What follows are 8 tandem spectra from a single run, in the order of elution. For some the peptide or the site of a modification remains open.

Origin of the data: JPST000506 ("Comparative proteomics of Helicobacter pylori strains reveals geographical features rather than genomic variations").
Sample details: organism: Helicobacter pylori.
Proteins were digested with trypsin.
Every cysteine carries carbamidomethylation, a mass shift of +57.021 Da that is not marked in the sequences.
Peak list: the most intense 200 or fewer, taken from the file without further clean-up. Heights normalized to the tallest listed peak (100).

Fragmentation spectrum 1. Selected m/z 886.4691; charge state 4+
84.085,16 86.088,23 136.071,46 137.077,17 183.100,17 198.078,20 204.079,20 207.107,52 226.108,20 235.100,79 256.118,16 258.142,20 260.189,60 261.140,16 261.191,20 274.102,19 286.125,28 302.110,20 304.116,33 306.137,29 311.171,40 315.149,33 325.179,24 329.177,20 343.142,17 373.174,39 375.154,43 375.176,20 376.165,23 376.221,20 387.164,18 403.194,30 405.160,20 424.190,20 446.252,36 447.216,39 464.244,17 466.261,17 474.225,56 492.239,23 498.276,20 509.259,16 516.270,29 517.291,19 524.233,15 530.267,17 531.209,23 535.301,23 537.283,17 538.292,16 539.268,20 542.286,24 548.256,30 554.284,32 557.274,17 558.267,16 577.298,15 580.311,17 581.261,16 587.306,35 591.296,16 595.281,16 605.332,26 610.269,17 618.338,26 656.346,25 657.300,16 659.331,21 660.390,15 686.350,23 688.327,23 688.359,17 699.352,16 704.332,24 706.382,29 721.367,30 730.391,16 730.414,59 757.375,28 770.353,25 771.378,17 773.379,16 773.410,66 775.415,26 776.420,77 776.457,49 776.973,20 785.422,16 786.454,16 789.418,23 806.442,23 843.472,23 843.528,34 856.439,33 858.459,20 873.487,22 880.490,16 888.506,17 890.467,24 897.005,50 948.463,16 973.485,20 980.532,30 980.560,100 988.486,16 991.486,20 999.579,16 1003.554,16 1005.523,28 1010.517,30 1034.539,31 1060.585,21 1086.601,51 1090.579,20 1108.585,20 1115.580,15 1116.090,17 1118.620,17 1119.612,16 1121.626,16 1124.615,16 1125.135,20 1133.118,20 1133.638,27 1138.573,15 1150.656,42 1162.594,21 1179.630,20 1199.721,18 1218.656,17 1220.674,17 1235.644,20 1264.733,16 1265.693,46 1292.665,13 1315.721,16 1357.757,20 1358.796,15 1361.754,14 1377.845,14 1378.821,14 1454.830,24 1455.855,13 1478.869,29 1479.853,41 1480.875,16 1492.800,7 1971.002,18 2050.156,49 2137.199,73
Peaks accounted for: 730.41 y7, 980.56 y9, 1150.66 y11, 897.01 y17 2+, 2050.16 y20, 2137.20 y21, 1133.12 y22 2+, 605.33 b6, 706.38 b7, 1492.80 b30 2+, 1133.64 y11-NH3, 888.51 y17-NH3 2+, 1060.59 y21-NH3 2+, 1124.62 y22-NH3 2+, 375.18 b4-H2O, 789.42 b8-H2O, 991.49 b10-H2O
Peptide call: AYASVITTSDVAVQSGSLSNLTLNGIHLGNIADIK
Probability: 90%
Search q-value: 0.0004 | Taxon: Helicobacter pylori

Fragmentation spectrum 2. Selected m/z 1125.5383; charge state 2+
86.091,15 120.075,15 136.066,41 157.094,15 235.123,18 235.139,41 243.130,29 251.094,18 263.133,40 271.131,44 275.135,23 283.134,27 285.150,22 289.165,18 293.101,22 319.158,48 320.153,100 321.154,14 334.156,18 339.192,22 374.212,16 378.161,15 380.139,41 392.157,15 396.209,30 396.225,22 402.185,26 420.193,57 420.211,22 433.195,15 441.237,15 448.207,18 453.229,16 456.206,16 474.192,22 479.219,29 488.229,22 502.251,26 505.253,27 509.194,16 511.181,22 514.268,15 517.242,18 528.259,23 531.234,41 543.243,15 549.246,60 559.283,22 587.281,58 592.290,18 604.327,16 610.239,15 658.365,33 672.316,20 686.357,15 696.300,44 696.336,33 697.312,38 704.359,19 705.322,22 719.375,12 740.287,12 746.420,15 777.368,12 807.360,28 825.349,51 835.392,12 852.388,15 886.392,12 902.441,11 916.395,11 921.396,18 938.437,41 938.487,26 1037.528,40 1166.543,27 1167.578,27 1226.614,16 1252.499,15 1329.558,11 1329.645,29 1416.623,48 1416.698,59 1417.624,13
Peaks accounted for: 319.16 y3, 420.21 y4, 549.25 y5, 696.30 y6, 825.35 y7, 938.44 y8, 1037.53 y9, 1166.54 y10, 1416.62 y12, 852.39 y15 2+, 263.13 b2, 320.15 b3, 531.23 y5-H2O, 807.36 y7-H2O, 921.40 y8-NH3, 587.28 b6-NH3, 686.36 b7-NH3, 235.14 a2, 378.16 internal-FET, 380.14 internal-SYE, 511.18 internal-MSYE, 321.15 b3 M+1, 1417.62 y12 M+1
Peptide call: VYGLNGVMSYEVLEFETGDK
Probability: 90%
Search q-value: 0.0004 | Taxon: Helicobacter pylori

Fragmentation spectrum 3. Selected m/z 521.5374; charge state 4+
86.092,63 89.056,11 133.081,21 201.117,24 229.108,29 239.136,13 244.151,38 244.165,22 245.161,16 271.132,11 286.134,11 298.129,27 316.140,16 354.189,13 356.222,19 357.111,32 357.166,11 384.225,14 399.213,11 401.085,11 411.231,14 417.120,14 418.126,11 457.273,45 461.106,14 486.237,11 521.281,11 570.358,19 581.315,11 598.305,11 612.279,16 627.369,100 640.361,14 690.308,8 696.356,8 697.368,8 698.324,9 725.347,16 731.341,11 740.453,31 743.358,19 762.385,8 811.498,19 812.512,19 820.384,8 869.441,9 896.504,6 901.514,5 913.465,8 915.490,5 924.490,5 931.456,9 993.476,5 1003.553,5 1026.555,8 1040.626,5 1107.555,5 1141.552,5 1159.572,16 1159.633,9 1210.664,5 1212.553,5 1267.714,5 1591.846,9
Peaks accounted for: 244.17 y2, 457.27 y5, 570.36 y6, 627.37 y7, 740.45 y8, 811.50 y9, 931.46 b10, 1159.57 b12, 743.36 b8-H2O, 913.47 b10-H2O, 1026.56 b11-H2O, 1141.55 b12-H2O
Peptide call: IDSISTGSLGLDLALGIGGVPK
Probability: 90%
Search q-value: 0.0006 | Taxon: Helicobacter pylori

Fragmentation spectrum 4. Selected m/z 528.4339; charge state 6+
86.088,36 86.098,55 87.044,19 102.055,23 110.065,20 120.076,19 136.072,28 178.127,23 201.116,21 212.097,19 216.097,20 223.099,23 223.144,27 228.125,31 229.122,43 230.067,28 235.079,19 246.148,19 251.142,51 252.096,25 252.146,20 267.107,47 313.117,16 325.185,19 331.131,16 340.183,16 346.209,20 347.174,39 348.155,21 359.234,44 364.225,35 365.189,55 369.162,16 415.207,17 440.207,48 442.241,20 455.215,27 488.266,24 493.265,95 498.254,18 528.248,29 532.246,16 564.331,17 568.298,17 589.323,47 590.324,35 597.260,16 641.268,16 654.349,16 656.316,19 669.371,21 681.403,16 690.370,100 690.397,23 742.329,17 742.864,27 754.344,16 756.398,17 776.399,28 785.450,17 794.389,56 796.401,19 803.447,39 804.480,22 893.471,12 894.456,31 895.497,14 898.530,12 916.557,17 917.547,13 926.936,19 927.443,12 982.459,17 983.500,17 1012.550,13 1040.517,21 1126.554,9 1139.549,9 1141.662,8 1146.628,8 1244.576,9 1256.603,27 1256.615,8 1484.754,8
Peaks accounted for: 246.15 y2, 359.23 y3, 589.32 y5, 690.37 y6, 803.45 y7, 916.56 y8, 364.23 b3, 493.27 b4, 340.18 b6 2+, 794.39 b7, 893.47 b8, 785.45 y7-H2O, 898.53 y8-H2O, 1012.55 y9-H2O, 776.40 b7-H2O, 325.19 internal-PNL, 440.21 internal-PNLD, 86.10 imm(L/I), 102.06 imm(E), 590.32 y5 M+1
Peptide call: HLIEVSDVINDTTQPNLDMNLLTTEIAR
Probability: 90%
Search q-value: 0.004

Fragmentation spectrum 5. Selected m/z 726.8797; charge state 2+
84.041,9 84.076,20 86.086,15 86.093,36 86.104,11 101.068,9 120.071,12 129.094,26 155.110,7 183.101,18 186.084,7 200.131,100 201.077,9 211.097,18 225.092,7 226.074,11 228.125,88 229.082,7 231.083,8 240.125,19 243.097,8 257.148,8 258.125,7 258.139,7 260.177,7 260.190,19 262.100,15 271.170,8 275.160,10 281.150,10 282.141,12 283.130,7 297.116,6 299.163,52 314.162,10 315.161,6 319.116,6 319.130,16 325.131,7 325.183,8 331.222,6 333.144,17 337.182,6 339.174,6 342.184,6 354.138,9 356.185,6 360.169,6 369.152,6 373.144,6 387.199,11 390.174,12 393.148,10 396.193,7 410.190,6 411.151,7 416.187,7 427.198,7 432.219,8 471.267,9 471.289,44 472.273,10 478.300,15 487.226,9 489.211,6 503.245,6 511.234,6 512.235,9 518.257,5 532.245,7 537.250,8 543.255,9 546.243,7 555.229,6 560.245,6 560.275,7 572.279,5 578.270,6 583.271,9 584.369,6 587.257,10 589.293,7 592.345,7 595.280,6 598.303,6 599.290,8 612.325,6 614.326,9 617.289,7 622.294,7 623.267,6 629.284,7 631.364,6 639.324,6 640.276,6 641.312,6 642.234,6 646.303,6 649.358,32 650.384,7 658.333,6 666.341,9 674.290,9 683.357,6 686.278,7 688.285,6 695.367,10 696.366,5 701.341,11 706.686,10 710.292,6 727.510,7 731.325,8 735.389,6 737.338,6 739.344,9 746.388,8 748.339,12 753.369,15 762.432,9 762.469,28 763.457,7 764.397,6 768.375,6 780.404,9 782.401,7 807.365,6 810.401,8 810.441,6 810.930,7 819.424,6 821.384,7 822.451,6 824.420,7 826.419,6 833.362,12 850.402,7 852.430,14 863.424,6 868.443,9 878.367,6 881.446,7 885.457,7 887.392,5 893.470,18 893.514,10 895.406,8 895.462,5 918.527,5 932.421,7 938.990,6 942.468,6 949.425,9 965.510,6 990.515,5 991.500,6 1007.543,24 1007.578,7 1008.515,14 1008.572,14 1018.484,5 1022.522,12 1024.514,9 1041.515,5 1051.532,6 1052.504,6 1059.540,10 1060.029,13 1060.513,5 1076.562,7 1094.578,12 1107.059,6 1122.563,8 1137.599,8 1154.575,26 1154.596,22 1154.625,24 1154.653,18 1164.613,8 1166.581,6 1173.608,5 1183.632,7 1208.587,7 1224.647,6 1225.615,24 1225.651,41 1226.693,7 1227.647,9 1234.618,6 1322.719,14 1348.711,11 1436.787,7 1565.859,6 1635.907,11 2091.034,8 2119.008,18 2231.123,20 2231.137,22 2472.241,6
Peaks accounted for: 478.30 y4, 592.35 y5, 649.36 y6, 325.18 y6 2+, 762.43 y7, 893.47 y8, 1007.54 y9, 1154.60 y10, 1225.65 y11, 560.28 b5, 990.52 y9-NH3, 1208.59 y11-NH3, 282.14 b3-NH3, 543.26 b5-NH3, 674.29 b6-NH3, 271.17 a3, 86.09 imm(L/I)
Peptide call: NLAFNMLGNFAKL
Probability: 90%
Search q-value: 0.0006 | Taxon: Helicobacter pylori

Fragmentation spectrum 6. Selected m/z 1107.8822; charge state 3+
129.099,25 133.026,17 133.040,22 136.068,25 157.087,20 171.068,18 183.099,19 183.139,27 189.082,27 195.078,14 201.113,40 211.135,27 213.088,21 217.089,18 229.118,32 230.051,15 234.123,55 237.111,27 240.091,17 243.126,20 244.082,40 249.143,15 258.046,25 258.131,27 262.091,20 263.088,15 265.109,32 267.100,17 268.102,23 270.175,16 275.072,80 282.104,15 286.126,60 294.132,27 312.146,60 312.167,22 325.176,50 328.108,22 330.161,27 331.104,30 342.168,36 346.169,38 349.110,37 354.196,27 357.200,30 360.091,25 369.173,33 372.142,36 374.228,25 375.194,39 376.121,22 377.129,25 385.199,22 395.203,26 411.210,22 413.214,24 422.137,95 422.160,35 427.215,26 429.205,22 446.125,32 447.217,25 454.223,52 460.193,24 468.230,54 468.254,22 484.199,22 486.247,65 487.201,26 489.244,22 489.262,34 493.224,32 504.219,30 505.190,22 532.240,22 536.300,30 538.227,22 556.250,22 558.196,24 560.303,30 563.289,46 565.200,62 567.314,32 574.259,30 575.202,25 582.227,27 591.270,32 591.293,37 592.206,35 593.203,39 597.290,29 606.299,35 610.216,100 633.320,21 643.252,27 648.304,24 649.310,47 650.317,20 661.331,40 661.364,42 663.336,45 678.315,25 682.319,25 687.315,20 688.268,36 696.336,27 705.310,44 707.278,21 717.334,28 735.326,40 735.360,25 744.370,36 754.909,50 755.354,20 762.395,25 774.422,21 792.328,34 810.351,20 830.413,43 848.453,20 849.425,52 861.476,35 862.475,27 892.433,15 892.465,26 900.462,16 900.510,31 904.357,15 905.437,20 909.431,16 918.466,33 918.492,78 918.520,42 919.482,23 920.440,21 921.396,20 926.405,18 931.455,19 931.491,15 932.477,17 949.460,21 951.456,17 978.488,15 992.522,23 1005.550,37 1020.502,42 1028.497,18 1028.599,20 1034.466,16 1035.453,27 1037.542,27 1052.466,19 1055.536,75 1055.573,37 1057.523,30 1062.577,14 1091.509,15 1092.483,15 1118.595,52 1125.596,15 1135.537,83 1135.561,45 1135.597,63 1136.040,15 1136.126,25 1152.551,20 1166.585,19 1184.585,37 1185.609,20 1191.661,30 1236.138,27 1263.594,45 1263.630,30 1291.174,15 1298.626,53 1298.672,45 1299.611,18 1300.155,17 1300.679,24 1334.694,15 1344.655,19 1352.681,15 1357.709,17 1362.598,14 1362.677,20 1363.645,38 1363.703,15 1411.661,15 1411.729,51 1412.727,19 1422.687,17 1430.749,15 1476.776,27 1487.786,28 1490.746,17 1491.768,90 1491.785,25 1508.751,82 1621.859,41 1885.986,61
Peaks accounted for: 489.26 y4, 560.30 y5, 661.36 y6, 774.42 y7, 861.48 y8, 918.49 y9, 1055.54 y10, 1184.59 y11, 1298.63 y12, 1411.73 y13, 1508.75 y14, 1621.86 y15, 1885.99 y17, 1057.52 y19 2+, 1135.60 y21 2+, 1300.16 y24 2+, 1052.47 b9, 900.46 y9-H2O, 1037.54 y10-H2O, 1166.59 y11-H2O, 1490.75 y14-H2O, 1491.77 y14-NH3, 1291.17 y24-H2O 2+, 331.10 b3-H2O, 446.13 b4-NH3, 593.20 b5-NH3, 705.31 b6-H2O, 921.40 b8-H2O, 1034.47 b9-H2O, 1035.45 b9-NH3, 1092.48 b10-NH3, 395.20 internal-HGSI, 862.48 y8 M+1, 1412.73 y13 M+1
Peptide call: STCNFLESLGVEVTYLPINEHGSITADQVK
Probability: 90%
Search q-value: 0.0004 | Taxon: Helicobacter pylori

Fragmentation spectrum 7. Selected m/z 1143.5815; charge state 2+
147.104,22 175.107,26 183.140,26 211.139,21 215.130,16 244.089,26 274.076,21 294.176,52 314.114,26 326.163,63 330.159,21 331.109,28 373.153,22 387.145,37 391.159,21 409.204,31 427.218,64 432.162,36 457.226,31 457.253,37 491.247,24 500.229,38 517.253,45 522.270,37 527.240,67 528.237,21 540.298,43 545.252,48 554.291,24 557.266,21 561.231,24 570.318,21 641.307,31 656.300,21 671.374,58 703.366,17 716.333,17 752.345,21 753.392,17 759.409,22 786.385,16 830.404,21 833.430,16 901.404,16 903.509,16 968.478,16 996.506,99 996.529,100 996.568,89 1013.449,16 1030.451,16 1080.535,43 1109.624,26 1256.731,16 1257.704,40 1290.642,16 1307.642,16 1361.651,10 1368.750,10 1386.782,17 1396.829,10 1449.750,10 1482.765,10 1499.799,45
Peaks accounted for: 294.18 y2, 457.25 y3, 570.32 y4, 671.37 y5, 786.39 y6, 996.53 y8, 1109.62 y9, 1499.80 y12, 432.16 b4, 545.25 b5, 901.40 b8, 1030.45 b9, 1290.64 b11, 527.24 b5-H2O, 528.24 b5-NH3, 641.31 b6-NH3, 1013.45 b9-NH3, 1482.77 b13-H2O, 175.11 a2, 391.16 internal-NEF, 427.22 internal-PLDT, 540.30 internal-PLDTI, 703.37 internal-PLDTIY
Peptide call: TTDNLLENEFLPLDTIYFK
Probability: 65%
Lower-ranked matches: TTDNLLENEFLPLDTLYFK, probability 30%
I/L variants: identical fragment masses.

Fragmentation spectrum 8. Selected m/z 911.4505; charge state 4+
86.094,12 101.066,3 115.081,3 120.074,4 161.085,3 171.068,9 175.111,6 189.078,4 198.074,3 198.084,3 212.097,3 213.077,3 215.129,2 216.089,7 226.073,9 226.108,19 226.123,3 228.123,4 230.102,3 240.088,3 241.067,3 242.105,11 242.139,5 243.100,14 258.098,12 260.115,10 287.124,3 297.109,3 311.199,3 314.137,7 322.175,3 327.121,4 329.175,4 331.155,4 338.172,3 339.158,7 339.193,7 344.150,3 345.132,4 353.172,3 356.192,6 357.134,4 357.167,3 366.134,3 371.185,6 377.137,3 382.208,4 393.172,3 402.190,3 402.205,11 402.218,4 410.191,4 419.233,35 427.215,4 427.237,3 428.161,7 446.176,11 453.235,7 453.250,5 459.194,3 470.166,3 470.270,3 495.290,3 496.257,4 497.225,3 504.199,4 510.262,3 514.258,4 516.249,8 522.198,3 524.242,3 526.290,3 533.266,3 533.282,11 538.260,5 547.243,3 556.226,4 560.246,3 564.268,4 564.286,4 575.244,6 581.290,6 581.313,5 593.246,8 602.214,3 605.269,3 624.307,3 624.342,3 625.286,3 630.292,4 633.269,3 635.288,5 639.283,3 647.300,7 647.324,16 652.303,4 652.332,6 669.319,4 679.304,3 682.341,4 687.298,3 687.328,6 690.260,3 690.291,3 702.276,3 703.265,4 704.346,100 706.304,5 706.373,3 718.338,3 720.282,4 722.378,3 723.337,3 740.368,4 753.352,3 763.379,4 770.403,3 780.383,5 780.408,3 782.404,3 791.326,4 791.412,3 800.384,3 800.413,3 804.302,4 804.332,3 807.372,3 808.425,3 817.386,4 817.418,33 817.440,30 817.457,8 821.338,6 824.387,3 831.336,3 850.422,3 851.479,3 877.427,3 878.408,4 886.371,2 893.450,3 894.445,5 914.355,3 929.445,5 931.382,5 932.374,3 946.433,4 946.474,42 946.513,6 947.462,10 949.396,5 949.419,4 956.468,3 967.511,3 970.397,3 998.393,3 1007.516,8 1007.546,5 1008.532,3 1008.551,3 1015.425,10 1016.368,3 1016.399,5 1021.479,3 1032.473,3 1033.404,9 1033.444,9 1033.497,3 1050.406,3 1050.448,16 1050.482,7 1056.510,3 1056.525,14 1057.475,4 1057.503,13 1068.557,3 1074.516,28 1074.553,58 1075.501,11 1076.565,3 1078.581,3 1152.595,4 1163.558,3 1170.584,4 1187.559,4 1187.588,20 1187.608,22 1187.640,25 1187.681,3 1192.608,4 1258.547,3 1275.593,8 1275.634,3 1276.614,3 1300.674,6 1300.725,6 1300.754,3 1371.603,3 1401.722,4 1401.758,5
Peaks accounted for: 419.23 y3, 533.28 y4, 647.32 y5, 704.35 y6, 817.44 y7, 946.47 y8, 1074.52 y9, 1187.61 y10, 1300.73 y11, 1401.76 y12, 331.16 b4, 593.25 b6, 821.34 b8, 949.40 b9, 1050.45 b10, 402.22 y3-NH3, 516.25 y4-NH3, 630.29 y5-NH3, 687.33 y6-NH3, 800.41 y7-NH3, 929.45 y8-NH3, 1056.53 y9-H2O, 1057.50 y9-NH3, 1170.58 y10-NH3, 575.24 b6-H2O, 690.26 b7-NH3, 804.30 b8-NH3, 931.38 b9-H2O, 1033.40 b10-NH3, 1258.55 b12-NH3, 1371.60 b13-NH3, 356.19 internal-QIN, 86.09 imm(L/I)
Peptide call: TSAADFNNQTPQINQAQNLANTLIQELGNNPFR
Probability: 90%
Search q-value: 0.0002